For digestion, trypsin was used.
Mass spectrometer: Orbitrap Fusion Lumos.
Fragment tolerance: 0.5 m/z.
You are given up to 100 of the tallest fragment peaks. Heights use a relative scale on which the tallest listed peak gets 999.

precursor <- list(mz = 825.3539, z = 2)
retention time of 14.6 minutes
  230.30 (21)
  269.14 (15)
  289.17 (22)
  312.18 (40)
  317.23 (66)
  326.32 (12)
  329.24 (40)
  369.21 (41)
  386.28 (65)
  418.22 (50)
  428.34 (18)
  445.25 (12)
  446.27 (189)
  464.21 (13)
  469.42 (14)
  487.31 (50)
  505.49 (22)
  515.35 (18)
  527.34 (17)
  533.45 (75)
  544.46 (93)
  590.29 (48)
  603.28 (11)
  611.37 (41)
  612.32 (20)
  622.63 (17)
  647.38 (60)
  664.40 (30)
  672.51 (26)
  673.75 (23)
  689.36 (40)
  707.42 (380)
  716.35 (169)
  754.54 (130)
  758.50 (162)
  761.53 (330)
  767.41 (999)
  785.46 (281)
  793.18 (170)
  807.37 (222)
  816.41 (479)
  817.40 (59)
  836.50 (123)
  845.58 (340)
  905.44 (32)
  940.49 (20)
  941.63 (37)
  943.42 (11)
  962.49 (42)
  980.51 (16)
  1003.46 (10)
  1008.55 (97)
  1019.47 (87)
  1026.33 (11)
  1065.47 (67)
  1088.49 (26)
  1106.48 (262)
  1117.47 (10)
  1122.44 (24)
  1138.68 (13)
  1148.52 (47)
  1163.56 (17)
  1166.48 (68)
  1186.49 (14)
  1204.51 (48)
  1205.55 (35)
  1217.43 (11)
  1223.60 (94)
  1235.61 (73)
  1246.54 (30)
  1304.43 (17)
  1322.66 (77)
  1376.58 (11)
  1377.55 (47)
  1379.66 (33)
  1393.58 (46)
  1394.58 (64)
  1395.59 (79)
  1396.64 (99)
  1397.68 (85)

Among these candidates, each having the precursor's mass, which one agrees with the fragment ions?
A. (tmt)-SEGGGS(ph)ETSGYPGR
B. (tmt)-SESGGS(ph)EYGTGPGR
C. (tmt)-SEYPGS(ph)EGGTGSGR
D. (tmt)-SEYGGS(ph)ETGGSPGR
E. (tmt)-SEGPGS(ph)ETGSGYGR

Best fit: B
Per candidate, the matched b and y ions number 5 for A, 18 for B, 3 for C, 6 for D and 3 for E.

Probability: 99%
Fragment ions: y3+ at 329.24; y4+ at 386.28; y5+ at 487.31; y6+ at 544.46; y7+ at 707.42; y8+ at 836.50; y12+ at 1204.51; b1+ at 317.23; b2+ at 446.27; b3+ at 533.45; b4+ at 590.29; b5+ at 647.38; b7+ at 943.42; b8+ at 1106.48; b9+ at 1163.56; y3-NH3+ at 312.18; y4-NH3+ at 369.21; y7-H2O+ at 689.36; y9-H3PO4+ at 905.44; y10-H3PO4+ at 962.49; y11-H3PO4+ at 1019.47; y12-H2O+ at 1186.49; y13-H3PO4+ at 1235.61; b2-H2O+ at 428.34; b3-H2O+ at 515.35; b6-H3PO4+ at 716.35; b7-H3PO4+ at 845.58; b8-H3PO4+ at 1008.55; b8-H2O+ at 1088.49; b9-H3PO4+ at 1065.47; b10-H3PO4+ at 1166.48; b10-H2O+ at 1246.54; b11-H3PO4+ at 1223.60; b13-H3PO4+ at 1377.55; a3+ at 505.49; prec-H2O++ at 816.41; y12+ iso1 at 1205.55